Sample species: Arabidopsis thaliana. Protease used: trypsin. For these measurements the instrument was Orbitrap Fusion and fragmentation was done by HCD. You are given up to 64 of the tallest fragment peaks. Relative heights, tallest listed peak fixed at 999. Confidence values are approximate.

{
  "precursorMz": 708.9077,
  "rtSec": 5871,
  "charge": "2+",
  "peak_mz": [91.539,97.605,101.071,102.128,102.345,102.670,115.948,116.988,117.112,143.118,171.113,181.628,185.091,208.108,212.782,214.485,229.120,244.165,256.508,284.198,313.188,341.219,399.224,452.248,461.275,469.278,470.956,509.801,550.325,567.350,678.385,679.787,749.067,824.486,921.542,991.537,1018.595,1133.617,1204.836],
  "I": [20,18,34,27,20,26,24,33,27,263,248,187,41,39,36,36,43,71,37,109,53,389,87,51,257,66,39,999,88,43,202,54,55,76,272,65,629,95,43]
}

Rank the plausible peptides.
1. GLLDPPELIQPPK (high, 99%)

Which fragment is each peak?
imm(Q) 101.071; a2+ 143.118; b2+ 171.113; int(LD) 229.120; y2+ 244.165; b3+ 284.198; y3+ 341.219; b4+ 399.224; y4-NH3+ 452.248; y8++ 461.275; y4+ 469.278; y9++ 509.801; int(PPELI) 550.325; int(PPELIQ) 678.385; y7+ 824.486; y8+ 921.542; y9+ 1018.595; y10+ 1133.617

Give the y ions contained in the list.
y2, y3, y4, y7, y8, y9 and y10.